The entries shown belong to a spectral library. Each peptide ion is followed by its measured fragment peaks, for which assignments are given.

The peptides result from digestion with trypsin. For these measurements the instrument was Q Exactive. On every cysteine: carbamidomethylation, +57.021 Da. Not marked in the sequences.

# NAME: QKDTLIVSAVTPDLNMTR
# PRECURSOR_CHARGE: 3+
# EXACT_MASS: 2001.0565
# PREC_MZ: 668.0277
|mz|height|Annotation|
|:---|:---|:---|
|101.071|953|a(1)|
|120.081|2192|b(2)-H2O^2|
|127.087|451||
|129.102|3672||
|136.076|1024||
|143.118|744|int. AV-CO|
|149.045|434||
|155.081|1420||
|158.092|798|y(1)-NH3|
|159.076|1178|int. SA|
|167.055|2571||
|169.097|988|int. VS-H2O|
|171.076|1619||
|171.113|1177|int. AV|
|173.128|1224|int. VT-CO|
|175.119|2654|y(1)|
|183.149|958||
|185.092|417|int. PD-CO|
|185.165|444||
|187.107|407|int. VS|
|201.123|1899|int. VT|
|213.087|1907|int. PD|
|215.139|667|int. TL|
|222.123|430||
|225.043|2428||
|239.095|2141||
|240.133|1792|b(2)-NH3|
|256.165|423||
|258.145|454|int. VSA|
|268.129|1059||
|272.159|538|int. AVT|
|276.166|456|y(2)|
|285.009|1545||
|299.061|1426||
|312.155|1033|int. DTL-H2O|
|330.166|415|int. DTL|
|341.018|668||
|353.218|449||
|355.069|1318||
|355.161|783|b(3)-NH3|
|359.028|9424||
|361.025|819||
|423.710|2343|y(7)^2|
|429.090|647||
|434.251|446|b(8)-H2O^2|
|521.250|1118|y(4)|
|551.282|652||
|568.307|853|b(5)-H2O|
|569.294|817|b(5)-NH3|
|634.334|5850|y(5)|
|660.326|1432||
|681.391|850|b(6)-H2O|
|682.379|885|b(6)-NH3|
|699.400|1246|b(6)|
|749.359|2114|y(6)|
|829.381|650|y(7)-NH3|
|846.412|10000|y(7)|
|903.436|1387||
|938.529|840|b(9)-H2O|
|947.459|3625|y(8)|
|952.462|859||
|1013.497|782||
|1046.526|1617|y(9)|
|1204.595|744|y(11)|
Estimated probability: 0.99